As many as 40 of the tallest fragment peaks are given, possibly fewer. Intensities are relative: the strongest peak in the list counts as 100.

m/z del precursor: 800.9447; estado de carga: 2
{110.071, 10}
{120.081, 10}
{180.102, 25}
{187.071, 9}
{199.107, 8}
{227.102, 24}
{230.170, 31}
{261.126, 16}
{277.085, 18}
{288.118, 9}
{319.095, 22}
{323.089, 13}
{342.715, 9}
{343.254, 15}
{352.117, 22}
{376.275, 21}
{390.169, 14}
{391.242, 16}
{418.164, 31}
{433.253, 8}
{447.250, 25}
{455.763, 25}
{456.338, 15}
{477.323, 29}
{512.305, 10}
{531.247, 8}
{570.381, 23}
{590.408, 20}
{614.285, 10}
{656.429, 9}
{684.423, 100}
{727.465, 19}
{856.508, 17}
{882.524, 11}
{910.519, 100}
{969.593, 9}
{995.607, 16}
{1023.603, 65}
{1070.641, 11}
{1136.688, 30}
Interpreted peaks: b(4) = 684.423 | b(6) = 910.519 | b(7) = 1023.603 | intact tag = 230.170 | b(8) = 1136.688 | int PE = 227.102 | b(3) = 570.381 | y(3) = 352.117 | int M(ox)E = 277.085 | int LM(ox) = 261.126 | a(7) = 995.607 | b(2) = 456.338 | b(1) = 343.254 | int LM(ox)E = 390.169 | a(6) = 882.524 | y(3)-CH4SO = 288.118 | y(2)-H2O = 187.071 | a(4) = 656.429 | int PE-CO = 199.107
Interpretation: (tmt)-LLNNPELLLM(ox)EG (prob. 99%)
PTMs: a TMT 6/10/11-plex tag on the N-terminus and oxidation on M10
Monoisotopic mass: 1599.8745 Da
Error: +0.2 ppm
Cleavages seen: 8 of 11
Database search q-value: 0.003
Order not shown by the fragments: P5-E6, M10-G12

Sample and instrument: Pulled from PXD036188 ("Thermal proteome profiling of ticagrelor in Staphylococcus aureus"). Biological source: Staphylococcus aureus. Experimental condition: tmt mix: ticagrelor doses and temperatures (2D thermal proteome profiling). Protein cleavage by trypsin. Instrument | Q Exactive.